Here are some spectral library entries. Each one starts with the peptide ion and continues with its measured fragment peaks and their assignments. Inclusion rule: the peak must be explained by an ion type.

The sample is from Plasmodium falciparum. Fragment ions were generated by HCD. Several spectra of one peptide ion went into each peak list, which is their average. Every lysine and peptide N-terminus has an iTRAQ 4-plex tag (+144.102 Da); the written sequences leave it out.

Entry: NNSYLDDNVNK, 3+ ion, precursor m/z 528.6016
136.076; I=50 (imm Y)
145.109; I=26 (intact tag)
203.068; I=5 (int. DD-CO)
229.120; I=8 (int. LD)
230.078; I=8 (int. DN)
231.062; I=6 (int. DD)
259.153; I=14 (b(1))
291.216; I=58 (y(1))
373.198; I=16 (b(2))
387.250; I=6 (y(2)-H2O)
388.233; I=30 (y(2)-NH3)
405.260; I=100 (y(2))
432.236; I=12 (a(3))
442.219; I=40 (b(3)-H2O)
460.230; I=46 (b(3))
504.329; I=17 (y(3))
595.300; I=18 (a(4))
605.284; I=32 (b(4)-H2O)
618.374; I=6 (y(4))
623.294; I=39 (b(4))
716.373; I=5 (y(5)-NH3)
736.380; I=14 (b(5))
831.402; I=7 (y(6)-NH3)
848.427; I=4 (y(6))
851.406; I=11 (b(6))
966.435; I=13 (b(7))
1080.477; I=9 (b(8))
Confidence: very strong, 99%

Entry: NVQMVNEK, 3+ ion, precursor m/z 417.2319
145.109; I=31 (intact tag)
259.152; I=11 (b(1))
291.215; I=100 (y(1))
358.220; I=9 (b(2))
402.247; I=19 (y(2)-H2O)
420.257; I=13 (y(2))
458.285; I=8 (a(3))
486.278; I=39 (b(3))
517.273; I=11 (y(3)-NH3)
534.300; I=25 (y(3))
617.318; I=11 (b(4))
Confidence: very strong, 99%

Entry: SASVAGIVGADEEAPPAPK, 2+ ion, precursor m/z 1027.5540
145.109; I=8 (intact tag)
195.113; I=2 (int. PP)
232.141; I=5 (b(1))
266.151; I=7 (int. APP)
291.215; I=22 (y(1))
303.179; I=6 (b(2))
362.216; I=4 (a(3))
370.258; I=2 (y(2)-H2O)
372.201; I=18 (b(3)-H2O)
388.268; I=86 (y(2))
390.211; I=23 (b(3))
459.306; I=7 (y(3))
461.285; I=12 (a(4))
471.269; I=24 (b(4)-H2O)
489.280; I=19 (b(4))
556.359; I=13 (y(4))
560.317; I=26 (b(5))
617.339; I=58 (b(6))
653.412; I=100 (y(5))
702.428; I=10 (a(7))
724.450; I=9 (y(6))
730.424; I=29 (b(7))
829.492; I=15 (b(8))
886.514; I=4 (b(9))
957.551; I=3 (b(10))
982.535; I=3 (y(8))
1072.578; I=4 (b(11))
1201.621; I=2 (b(12))
1225.620; I=7 (y(11))
1324.690; I=4 (y(12))
1330.663; I=4 (b(13))
1401.702; I=4 (b(14))
Confidence: very strong, 99%

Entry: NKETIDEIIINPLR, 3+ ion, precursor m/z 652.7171
145.109; I=6 (intact tag)
175.119; I=6 (y(1))
330.699; I=13 (b(3)²⁺)
372.218; I=16 (b(4)-H2O²⁺)
381.223; I=9 (b(4)²⁺)
385.256; I=13 (y(3))
428.759; I=3 (b(5)-H2O²⁺)
437.766; I=4 (b(5)²⁺)
482.272; I=8 (y(4)-NH3)
486.274; I=5 (b(6)-H2O²⁺)
495.279; I=100 (b(6)²⁺)
499.299; I=29 (y(4))
550.793; I=4 (b(7)-H2O²⁺)
559.800; I=89 (b(7)²⁺)
612.383; I=54 (y(5))
616.342; I=21 (b(8)²⁺)
660.392; I=6 (b(3))
672.885; I=3 (b(9)²⁺)
725.467; I=39 (y(6))
743.427; I=5 (b(4)-H2O)
838.550; I=10 (y(7))
967.594; I=8 (y(8))
989.549; I=5 (b(6))
1082.617; I=4 (y(9))
Confidence: very strong, 99%